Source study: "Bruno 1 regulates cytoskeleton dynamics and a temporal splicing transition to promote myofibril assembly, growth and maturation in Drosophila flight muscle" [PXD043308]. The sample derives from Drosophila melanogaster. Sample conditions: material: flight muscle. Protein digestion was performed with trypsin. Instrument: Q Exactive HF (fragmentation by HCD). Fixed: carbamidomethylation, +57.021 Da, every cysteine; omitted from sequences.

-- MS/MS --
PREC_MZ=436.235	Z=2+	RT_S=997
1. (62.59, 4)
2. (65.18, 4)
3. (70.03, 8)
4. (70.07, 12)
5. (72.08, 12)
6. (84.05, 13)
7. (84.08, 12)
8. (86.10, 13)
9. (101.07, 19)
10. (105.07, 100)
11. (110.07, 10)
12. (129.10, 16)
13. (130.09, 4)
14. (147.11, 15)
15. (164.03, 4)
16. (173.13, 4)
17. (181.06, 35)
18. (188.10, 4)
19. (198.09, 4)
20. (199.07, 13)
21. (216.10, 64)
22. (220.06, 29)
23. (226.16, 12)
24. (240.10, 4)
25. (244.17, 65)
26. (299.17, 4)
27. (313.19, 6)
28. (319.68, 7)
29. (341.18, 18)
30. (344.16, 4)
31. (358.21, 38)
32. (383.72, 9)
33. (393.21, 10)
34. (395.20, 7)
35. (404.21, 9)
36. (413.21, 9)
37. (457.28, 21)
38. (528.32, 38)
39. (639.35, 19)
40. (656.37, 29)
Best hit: SQQAVNPK (0.99)
Molecular formula: C36H62N12O13
Intensity explained: 63%
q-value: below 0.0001
Organism: Drosophila melanogaster
Peak assignments: 244.17: y2, 216.10: b2, 528.32: y5, 358.21: y3, 656.37: y6, 457.28: y4, 101.07: immonium Q, 639.35: y6-NH3, 341.18: y3-NH3, 129.10: y1-H2O, 147.11: y1, 84.05: immonium Q-NH3, 199.07: b2-NH3, 84.08: immonium K-NH3, 72.08: immonium V, 226.16: y2-H2O, 70.07: immonium P, 413.21: internal QAVN, 299.17: internal QAV, 344.16: b3, 188.10: a2, 130.09: y1-NH3, 198.09: b2-H2O